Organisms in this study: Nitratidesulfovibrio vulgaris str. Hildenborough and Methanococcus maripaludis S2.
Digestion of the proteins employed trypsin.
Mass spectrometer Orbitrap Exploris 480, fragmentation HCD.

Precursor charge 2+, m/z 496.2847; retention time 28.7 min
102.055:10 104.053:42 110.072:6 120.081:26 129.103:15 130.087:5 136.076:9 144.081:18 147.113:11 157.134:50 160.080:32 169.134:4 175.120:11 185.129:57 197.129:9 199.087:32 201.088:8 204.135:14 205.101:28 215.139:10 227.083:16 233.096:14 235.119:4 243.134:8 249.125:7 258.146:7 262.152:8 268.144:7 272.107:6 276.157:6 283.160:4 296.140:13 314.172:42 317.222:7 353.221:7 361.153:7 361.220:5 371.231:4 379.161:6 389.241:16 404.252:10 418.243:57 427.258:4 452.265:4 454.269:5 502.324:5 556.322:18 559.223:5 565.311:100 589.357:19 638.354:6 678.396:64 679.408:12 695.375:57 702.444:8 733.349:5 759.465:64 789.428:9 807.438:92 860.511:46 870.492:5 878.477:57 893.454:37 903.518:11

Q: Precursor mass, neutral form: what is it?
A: Taking the proton mass 1.00728 off the m/z and then multiplying by 2 gives 990.555 Da.

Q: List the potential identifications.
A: LAELFGVSR (99%)

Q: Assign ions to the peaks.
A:
102.055	imm(E)
120.081	imm(F)
157.134	a2
175.120	y1
185.129	b2
201.088	internal AE
215.139	internal EL-CO
243.134	internal EL
262.152	y2
283.160	y5²⁺
314.172	b3
361.220	y3
418.243	y4
427.258	b4
565.311	y5
678.396	y6
789.428	y7-H2O
807.438	y7
878.477	y8

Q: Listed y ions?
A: y1, y2, y3, y4, y5, y6, y7 and y8.

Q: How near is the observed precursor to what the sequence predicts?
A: The m/z should be 496.2822 in theory, so the error is +5.1 ppm.